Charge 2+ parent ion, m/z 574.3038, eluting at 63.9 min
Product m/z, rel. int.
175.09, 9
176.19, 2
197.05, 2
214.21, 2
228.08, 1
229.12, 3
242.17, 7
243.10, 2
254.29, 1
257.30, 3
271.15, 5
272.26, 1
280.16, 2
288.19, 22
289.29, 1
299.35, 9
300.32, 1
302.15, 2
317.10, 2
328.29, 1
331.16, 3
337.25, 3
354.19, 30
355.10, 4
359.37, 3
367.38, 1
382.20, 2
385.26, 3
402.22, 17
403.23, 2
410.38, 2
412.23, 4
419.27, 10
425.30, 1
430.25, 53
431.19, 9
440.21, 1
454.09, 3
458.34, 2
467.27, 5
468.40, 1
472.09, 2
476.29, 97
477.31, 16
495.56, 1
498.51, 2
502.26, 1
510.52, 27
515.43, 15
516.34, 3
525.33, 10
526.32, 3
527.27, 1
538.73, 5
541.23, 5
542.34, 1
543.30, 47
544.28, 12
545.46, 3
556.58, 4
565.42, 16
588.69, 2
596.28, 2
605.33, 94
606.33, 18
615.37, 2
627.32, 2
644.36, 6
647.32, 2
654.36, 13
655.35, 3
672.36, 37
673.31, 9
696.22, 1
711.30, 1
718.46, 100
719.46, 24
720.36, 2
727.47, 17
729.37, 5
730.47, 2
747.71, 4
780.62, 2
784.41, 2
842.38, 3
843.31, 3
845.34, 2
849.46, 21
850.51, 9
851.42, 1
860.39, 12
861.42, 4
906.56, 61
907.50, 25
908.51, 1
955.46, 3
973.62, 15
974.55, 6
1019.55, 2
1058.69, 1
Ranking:
1. AGLGMLEGMLR [very strong]
PTMs: none; Theoretical neutral mass: 1146.5889 Da; Precursor mass error: +3.6 ppm; Explained intensity: 81%; Bond coverage: 9 of 10; Measured neutral mass: 1146.593 Da; Stretches of unproven order: A1-G2
Marked peaks: y6 = 718.46, y4 = 476.29, y5 = 605.33, y8 = 906.56, b5 = 430.25, b6 = 543.30, b7 = 672.36, y9++ = 510.52, y8 M+1 = 907.50, y6 M+1 = 719.46, y2 = 288.19, y7 = 849.46, y5 M+1 = 606.33, y3-NH3 or a5 = 402.22, y4 M+1 = 477.31, precursor-H2O++ = 565.42, b10 = 973.62, b7-H2O = 654.36, b6 M+1 = 544.28, b9 = 860.39, b6-H2O = 525.33, y3 = 419.27, y1 = 175.09, y7 M+1 = 850.51, b5 M+1 = 431.19, b7 M+1 = 673.31, b4 = 299.35, b3 = 242.17, a7 = 644.36, b10 M+1 = 974.55, b8 = 729.37, b5-H2O = 412.23, b9 M+1 = 861.42, b10-H2O = 955.46, b9-H2O = 842.38, b7-H2O M+1 = 655.35, b6-H2O M+1 = 526.32, y9 = 1019.55, b8 M+1 = 730.47

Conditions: In terms of species, the sample is from Cutibacterium granulosum DSM 20700. Proteins were digested with trypsin. MS/MS on Orbitrap Fusion Lumos, fragmentation by CID. Low-resolution MS/MS; allow 0.5 m/z on fragment masses.